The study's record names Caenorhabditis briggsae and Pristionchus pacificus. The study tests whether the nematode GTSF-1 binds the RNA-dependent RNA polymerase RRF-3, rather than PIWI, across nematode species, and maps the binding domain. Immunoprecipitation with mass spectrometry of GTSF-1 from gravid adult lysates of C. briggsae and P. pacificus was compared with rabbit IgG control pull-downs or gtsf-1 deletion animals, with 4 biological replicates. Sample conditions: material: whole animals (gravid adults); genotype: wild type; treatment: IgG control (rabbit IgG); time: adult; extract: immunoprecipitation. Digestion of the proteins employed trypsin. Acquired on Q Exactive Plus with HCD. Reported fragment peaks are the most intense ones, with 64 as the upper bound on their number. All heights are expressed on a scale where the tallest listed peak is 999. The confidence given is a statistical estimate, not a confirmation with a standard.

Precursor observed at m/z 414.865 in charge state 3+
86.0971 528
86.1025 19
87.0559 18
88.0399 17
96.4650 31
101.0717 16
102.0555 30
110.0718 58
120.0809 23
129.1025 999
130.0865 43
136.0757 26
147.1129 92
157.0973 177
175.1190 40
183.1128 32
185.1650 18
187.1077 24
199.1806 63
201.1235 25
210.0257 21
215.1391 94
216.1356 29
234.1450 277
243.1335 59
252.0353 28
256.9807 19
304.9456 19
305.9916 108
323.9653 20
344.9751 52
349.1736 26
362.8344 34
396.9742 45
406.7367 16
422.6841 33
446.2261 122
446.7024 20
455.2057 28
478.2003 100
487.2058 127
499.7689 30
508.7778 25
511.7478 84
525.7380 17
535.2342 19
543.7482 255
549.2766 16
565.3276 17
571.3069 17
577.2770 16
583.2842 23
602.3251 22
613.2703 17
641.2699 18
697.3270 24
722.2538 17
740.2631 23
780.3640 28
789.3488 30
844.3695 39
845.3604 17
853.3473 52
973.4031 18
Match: GVIEM(ox)NHPDSK [almost certain, 99%]
PTMs: oxidation on M5
Chemical formula: C51H83N15O19S
Monoisotopic mass: 1241.5710 Da
Share of listed intensity explained: 77%
Bond coverage: 9 of 10
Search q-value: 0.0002
Protein: 26S proteasome non-ATPase regulatory subunit 6 (WBGene00101294, A0A2A6BYG3)
Protein positions: 1241-1251
Organism: Pristionchus pacificus
Precursor neutral mass: 1241.573 Da
Residues whose order the peaks leave open: G1-V2
Fragment annotation: {"129.1025": "a2", "86.0971": "imm. L/I", "234.1450": "y2", "543.7482": "y9++", "157.0973": "b2", "487.2058": "y8++", "446.2261": "y4", "478.2003": "y8-H2O++", "215.1391": "internal IE-CO", "147.1129": "y1", "511.7478": "y9-CH4SO++", "243.1335": "internal IE", "110.0718": "imm. H", "130.0865": "y1-NH3", "844.3695": "y7", "362.8344": "y9+++", "422.6841": "y7++", "102.0555": "imm. E", "216.1356": "y2-H2O", "780.3640": "y7-CH4SO", "455.2057": "y8-CH4SO++", "349.1736": "y3", "697.3270": "y6", "583.2842": "y5", "535.2342": "y9-NH3++", "973.4031": "y8", "87.0559": "imm. N", "88.0399": "imm. D"}